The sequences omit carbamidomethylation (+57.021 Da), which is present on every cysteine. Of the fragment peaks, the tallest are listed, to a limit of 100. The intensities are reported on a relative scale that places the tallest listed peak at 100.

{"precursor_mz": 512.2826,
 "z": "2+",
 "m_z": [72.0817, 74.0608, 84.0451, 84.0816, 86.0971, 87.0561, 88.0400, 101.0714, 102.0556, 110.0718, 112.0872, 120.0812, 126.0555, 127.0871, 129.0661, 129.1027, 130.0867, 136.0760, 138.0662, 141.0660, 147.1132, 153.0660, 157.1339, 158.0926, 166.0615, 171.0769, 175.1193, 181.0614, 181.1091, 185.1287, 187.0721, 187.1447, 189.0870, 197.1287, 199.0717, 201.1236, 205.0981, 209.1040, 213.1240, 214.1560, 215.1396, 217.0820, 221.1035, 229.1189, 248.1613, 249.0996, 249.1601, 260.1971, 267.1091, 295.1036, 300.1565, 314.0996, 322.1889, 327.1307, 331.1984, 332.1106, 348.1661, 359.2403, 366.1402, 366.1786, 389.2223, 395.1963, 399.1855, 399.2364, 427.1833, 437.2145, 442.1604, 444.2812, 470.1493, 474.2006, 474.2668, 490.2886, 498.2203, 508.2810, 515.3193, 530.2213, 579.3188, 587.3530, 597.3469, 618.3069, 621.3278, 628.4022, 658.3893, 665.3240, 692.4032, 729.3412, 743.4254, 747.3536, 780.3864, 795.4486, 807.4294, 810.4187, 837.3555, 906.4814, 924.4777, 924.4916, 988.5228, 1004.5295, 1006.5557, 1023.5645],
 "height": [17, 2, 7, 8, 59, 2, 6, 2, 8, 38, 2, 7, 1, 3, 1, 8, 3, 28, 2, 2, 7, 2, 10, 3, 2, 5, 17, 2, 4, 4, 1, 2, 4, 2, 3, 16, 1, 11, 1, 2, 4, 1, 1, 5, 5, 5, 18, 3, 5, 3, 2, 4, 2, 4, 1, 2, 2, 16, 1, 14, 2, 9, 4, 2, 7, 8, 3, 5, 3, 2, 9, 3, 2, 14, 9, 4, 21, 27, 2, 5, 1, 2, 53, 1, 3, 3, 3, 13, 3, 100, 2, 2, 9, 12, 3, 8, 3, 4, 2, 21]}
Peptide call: VEHALDALR
ID confidence: 0.99
PTMs: none
Molecular formula: C44H74N14O14
Calculated mass: 1022.5509 Da
Error: -0.2 ppm
Intensity explained: 62%
Bond coverage: 7 of 8
Protein match: 3,4-dihydroxy-2-butanone 4-phosphate synthase (ribB, A0A7H8UCU2)
Taxon: Enterobacter cloacae
Precursor neutral mass: 1022.551 Da
Peak identities:
y1 +R: 175.1193
y3 +AL: 359.2403
y4 +D: 474.2668
y5 +L: 587.3530
y6 +A: 658.3893
y7 +H: 795.4486
y8 +E: 924.4916
b2 +VE: 229.1189
b3 +H: 366.1786
b4 +A: 437.2145
b6 +LD: 665.3240
y1-17: 158.0926
y7-18^2+: 389.2223
y8-18: 906.4814
b3-18: 348.1661
a2: 201.1236
prec: 1023.5645
internal AL-28: 157.1339
internal HA-28: 181.1091
internal AL: 185.1287
internal DA: 187.0721
internal HA: 209.1040
internal EH-18: 249.0996
internal EH: 267.1091
internal ALD: 300.1565
internal HAL: 322.1889
imm. V: 72.0817
imm. E-18: 84.0451
imm. L/I: 86.0971
imm. D: 88.0400
imm. E: 102.0556
imm. H: 110.0718
imm. R-17: 112.0872

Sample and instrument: The sample was prepared from Enterobacter cloacae. Sample details: strain: ATCC 23355; material: cell lysate; extract: streptavidin enrichment of click-labelled proteins. The sample was digested using trypsin. MS instrument: Q Exactive Plus. The peak lists were processed by MaxQuant, which moves fragments of known charge to their 1+ m/z.